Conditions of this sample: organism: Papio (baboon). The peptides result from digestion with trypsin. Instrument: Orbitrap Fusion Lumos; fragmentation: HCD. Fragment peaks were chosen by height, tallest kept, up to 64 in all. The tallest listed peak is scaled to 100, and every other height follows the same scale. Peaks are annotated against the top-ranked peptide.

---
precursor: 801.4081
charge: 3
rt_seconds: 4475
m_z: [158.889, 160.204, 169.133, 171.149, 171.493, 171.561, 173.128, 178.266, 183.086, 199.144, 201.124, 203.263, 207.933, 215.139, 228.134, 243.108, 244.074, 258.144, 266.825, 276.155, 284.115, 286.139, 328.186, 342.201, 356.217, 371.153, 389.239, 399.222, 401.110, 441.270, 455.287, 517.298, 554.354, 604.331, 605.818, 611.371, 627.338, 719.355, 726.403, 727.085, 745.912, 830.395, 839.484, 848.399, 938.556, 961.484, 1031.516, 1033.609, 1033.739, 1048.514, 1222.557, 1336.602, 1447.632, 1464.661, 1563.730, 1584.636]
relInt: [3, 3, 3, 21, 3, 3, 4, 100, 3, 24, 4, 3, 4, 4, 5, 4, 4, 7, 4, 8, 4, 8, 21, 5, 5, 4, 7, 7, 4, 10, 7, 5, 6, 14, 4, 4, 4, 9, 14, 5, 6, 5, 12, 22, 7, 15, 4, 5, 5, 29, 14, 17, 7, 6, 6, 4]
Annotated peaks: y2 276.155, y3 389.239, y4 517.298, y5 604.331, y6 719.355, y7 848.399, y8 961.484, y9 1048.514, y10 1222.557, y11 1336.602, y12 1464.661, y13 1563.730, b2 199.144, b3 328.186, b4 441.270, b5 554.354, b6 611.371, b7 726.403, b8 839.484, b9 938.556, y2-H2O 258.144, y7-H2O 830.395, y12-NH3 1447.632, a2 171.149, SL-CO internal 173.128, SL internal 201.124, VQ internal 228.134, QN internal 243.108, LGD internal 286.139, VEL internal 342.201, ELL internal 356.217, LLGD internal 399.222, VELL internal 455.287
Rank 1: VVELLGDIVQNC(pam)SLEDSQIEK
Estimated probability: 90%
Next best: nothing close
Chemical formula: C102H172N26O38S | Theoretical neutral mass: 2401.2047 Da | Mass error: -0.9 ppm | Explained intensity: 64% | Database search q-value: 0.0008